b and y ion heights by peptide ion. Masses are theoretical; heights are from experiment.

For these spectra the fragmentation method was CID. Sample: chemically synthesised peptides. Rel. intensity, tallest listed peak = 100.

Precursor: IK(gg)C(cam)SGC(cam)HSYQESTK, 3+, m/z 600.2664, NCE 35
248.16:2 <y2>
335.19:6 <y3>
356.23:12 <b2>
464.24:3 <y4>
479.21:5 <b7^2+>
490.23:9 <y8^2+>
516.26:4 <b3>
522.72:8 <b8^2+>
570.24:9 <y9^2+>
592.29:6 <y5>
642.27:16 <y11^2+>
668.28:5 <b10^2+>
722.29:100 <y12^2+>
732.80:9 <b11^2+>
755.36:9 <y6>
776.32:3 <b12^2+>
820.34:4 <b6>
826.84:6 <b13^2+>
842.39:18 <y7>
843.35:47 <y13^2+>
979.45:3 <y8>

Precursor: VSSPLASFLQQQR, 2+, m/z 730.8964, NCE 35
274.14:2 <b3>
303.18:5 <y2>
371.19:2 <b4>
431.24:19 <y3>
453.74:2 <y7^2+>
484.28:5 <b5>
489.26:6 <y8^2+>
545.80:2 <y9^2+>
555.31:8 <b6>
559.29:31 <y4>
594.33:100 <y10^2+>
637.85:61 <y11^2+>
642.35:6 <b7>
672.38:24 <y5>
681.36:4 <y12^2+>
789.41:5 <b8>
819.45:21 <y6>
902.50:7 <b9>
906.48:48 <y7>
977.52:21 <y8>
1030.56:9 <b10>
1090.60:3 <y9>
1158.62:8 <b11>
1187.65:9 <y10>
1274.69:3 <y11>
1286.67:7 <b12>

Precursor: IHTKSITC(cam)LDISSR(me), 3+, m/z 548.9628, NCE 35
189.13:8 <y1>
238.65:2 <y4^2+>
251.15:44 <b2>
276.17:6 <y2>
284.17:2 <b5^2+>
296.16:1 <y5^2+>
352.20:6 <b3>
352.70:2 <y6^2+>
363.20:35 <y3>
391.23:4 <b7^2+>
432.72:15 <y7^2+>
471.25:25 <b8^2+>
476.28:40 <y4>
480.29:6 <b4>
483.24:16 <y8^2+>
527.79:42 <b9^2+>
539.78:88 <y9^2+>
567.32:3 <b5>
583.30:4 <y10^2+>
585.30:28 <b10^2+>
591.31:71 <y5>
641.84:16 <b11^2+>
647.35:16 <y11^2+>
680.41:9 <b6>
685.36:6 <b12^2+>
697.87:100 <y12^2+>
704.39:29 <y6>
728.88:5 <b13^2+>
766.40:6 <y13^2+>
781.46:5 <b7>
864.42:11 <y7>
941.49:4 <b8>
965.47:4 <y8>
1054.57:1 <b9>
1165.59:2 <y10>
1169.60:1 <b10>

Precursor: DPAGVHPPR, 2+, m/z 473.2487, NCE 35
175.12:3 <y1>
284.12:2 <b3>
303.18:1 <y5^2+>
331.69:3 <y6^2+>
341.15:3 <b4>
367.21:9 <y7^2+>
369.22:22 <y3>
415.74:100 <y8^2+>
440.21:6 <b5>
506.28:12 <y4>
577.27:11 <b6>
605.35:1 <y5>
662.37:6 <y6>

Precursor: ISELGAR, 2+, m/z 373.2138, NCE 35
175.12:10 <y1>
201.12:39 <b2>
246.16:5 <y2>
273.16:2 <y5^2+>
303.18:58 <y3>
316.67:2 <y6^2+>
330.17:18 <b3>
416.26:45 <y4>
443.25:19 <b4>
500.27:2 <b5>
545.30:100 <y5>
571.31:3 <b6>
632.34:62 <y6>

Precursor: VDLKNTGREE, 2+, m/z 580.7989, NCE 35
328.19:2 <b3>
417.21:9 <y7^2+>
442.75:1 <b8^2+>
456.28:3 <b4>
473.75:100 <y8^2+>
490.23:7 <y4>
507.27:16 <b9^2+>
531.26:12 <y9^2+>
570.32:4 <b5>
591.27:10 <y5>
671.37:2 <b6>
705.32:45 <y6>
833.41:6 <y7>
884.49:2 <b8>
946.50:2 <y8>

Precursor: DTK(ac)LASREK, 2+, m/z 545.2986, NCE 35
217.08:3 <b2>
276.16:3 <y2>
352.21:3 <y6^2+>
387.19:63 <b3>
407.72:3 <b7^2+>
432.26:11 <y3>
437.26:68 <y7^2+>
472.25:5 <b8^2+>
487.79:85 <y8^2+>
500.27:17 <b4>
519.29:46 <y4>
571.31:6 <b5>
590.33:100 <y5>
658.34:2 <b6>
703.41:83 <y6>
814.44:12 <b7>
873.52:12 <y7>
943.48:28 <b8>

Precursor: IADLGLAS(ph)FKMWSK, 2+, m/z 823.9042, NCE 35
234.14:4 <y2>
300.16:23 <b3>
413.24:15 <b4>
420.22:31 <y3>
470.26:31 <b5>
497.22:11 <y7^2+>
548.78:9 <b10^2+>
551.26:73 <y4>
583.34:27 <b6>
589.28:6 <y9^2+>
617.79:32 <y10^2+>
654.38:63 <b7>
674.33:100 <y11^2+>
679.36:79 <y5>
707.34:33 <b12^2+>
731.84:60 <y12^2+>
750.85:33 <b13^2+>
767.36:47 <y13^2+>
826.43:3 <y6>
968.45:10 <b9>
993.43:53 <y7>
1064.46:22 <y8>
1096.54:25 <b10>
1177.55:15 <y9>
1227.58:16 <b11>
1234.57:19 <y10>
1347.65:2 <y11>
1413.66:21 <b12>
1500.70:28 <b13>

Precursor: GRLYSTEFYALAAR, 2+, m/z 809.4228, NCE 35
246.16:2 <y2>
317.19:9 <y3>
327.21:4 <b3>
430.28:6 <y4>
470.75:2 <y8^2+>
477.74:4 <b8^2+>
490.28:9 <b4>
501.31:18 <y5>
521.27:3 <y9^2+>
559.27:11 <b9^2+>
577.31:8 <b5>
594.79:5 <b10^2+>
646.32:2 <y11^2+>
651.33:8 <b11^2+>
664.38:38 <y6>
678.36:12 <b6>
686.85:4 <b12^2+>
702.86:4 <y12^2+>
722.37:11 <b13^2+>
780.91:19 <y13^2+>
811.45:9 <y7>
940.49:41 <y8>
954.47:39 <b8>
1041.54:50 <y9>
1117.53:52 <b9>
1128.57:100 <y10>
1188.57:1 <b10>
1291.63:63 <y11>
1301.65:37 <b11>
1372.69:22 <b12>
1404.72:71 <y12>

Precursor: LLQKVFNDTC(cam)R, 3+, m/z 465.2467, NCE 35
175.12:3 <y1>
218.60:6 <y3^2+>
227.18:5 <b2>
242.17:8 <b4^2+>
276.12:8 <y4^2+>
291.70:7 <b5^2+>
333.14:27 <y5^2+>
335.15:12 <y2>
355.23:18 <b3>
365.24:75 <b6^2+>
406.67:47 <y6^2+>
422.26:36 <b7^2+>
436.20:47 <y3>
456.21:56 <y7^2+>
479.77:15 <b8^2+>
483.33:36 <b4>
520.25:17 <y8^2+>
530.30:12 <b9^2+>
551.22:52 <y4>
582.40:100 <b5>
584.28:5 <y9^2+>
610.31:2 <b10^2+>
640.82:19 <y10^2+>
665.27:94 <y5>
729.47:27 <b6>
812.34:6 <y6>
843.51:4 <b7>

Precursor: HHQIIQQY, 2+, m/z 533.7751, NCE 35
182.08:4 <y1>
258.64:1 <b4^2+>
275.13:4 <b2>
310.14:12 <y2>
315.18:1 <b5^2+>
379.21:21 <b6^2+>
403.18:2 <b3>
438.20:10 <y3>
443.24:100 <b7^2+>
516.27:29 <b4>
551.28:7 <y4>
629.35:32 <b5>
664.37:1 <y5>
757.41:29 <b6>
792.43:2 <y6>
885.47:4 <b7>

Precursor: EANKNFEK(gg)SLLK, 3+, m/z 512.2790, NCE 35
147.11:7 <y1>
187.14:1 <y3^2+>
201.09:3 <b2>
230.66:3 <y4^2+>
260.20:21 <y2>
315.13:1 <b3>
351.73:28 <y5^2+>
352.67:5 <b6^2+>
373.28:10 <y3>
416.25:10 <y6^2+>
417.19:3 <b7^2+>
443.22:9 <b4>
460.31:52 <y4>
489.78:36 <y7^2+>
538.26:7 <b8^2+>
546.81:12 <y8^2+>
557.27:5 <b5>
581.78:3 <b9^2+>
610.85:12 <y9^2+>
638.32:4 <b10^2+>
667.88:52 <y10^2+>
694.86:20 <b11^2+>
702.45:100 <y5>
703.39:32 <y11^2+>
704.34:10 <b6>
831.49:17 <y6>
833.38:7 <b7>

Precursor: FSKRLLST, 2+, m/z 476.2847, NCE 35
207.10:38 <y2>
235.11:14 <b2>
316.70:3 <b5^2+>
320.18:5 <y3>
359.23:51 <y6^2+>
363.20:5 <b3>
373.24:46 <b6^2+>
402.75:100 <y7^2+>
416.76:82 <b7^2+>
433.27:2 <y4>
519.30:11 <b4>
589.37:25 <y5>
632.39:14 <b5>
717.46:34 <y6>
745.47:59 <b6>
804.49:13 <y7>
832.50:7 <b7>

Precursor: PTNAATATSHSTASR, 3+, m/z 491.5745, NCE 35
199.11:9 <b2>
313.15:4 <b3>
329.67:5 <y6^2+>
333.19:2 <y3>
373.18:3 <y7^2+>
384.19:6 <b4>
423.71:4 <y8^2+>
434.24:5 <y4>
455.22:4 <b5>
459.23:9 <y9^2+>
476.73:12 <b10^2+>
509.75:18 <y10^2+>
520.24:5 <b11^2+>
521.27:13 <y5>
545.27:21 <y11^2+>
556.27:1 <b6>
580.79:23 <y12^2+>
627.31:2 <b7>
637.81:100 <y13^2+>
658.33:6 <y6>
688.33:50 <y14^2+>
728.36:1 <b8>
745.36:4 <y7>
846.41:3 <y8>
917.44:4 <y9>
1018.49:2 <y10>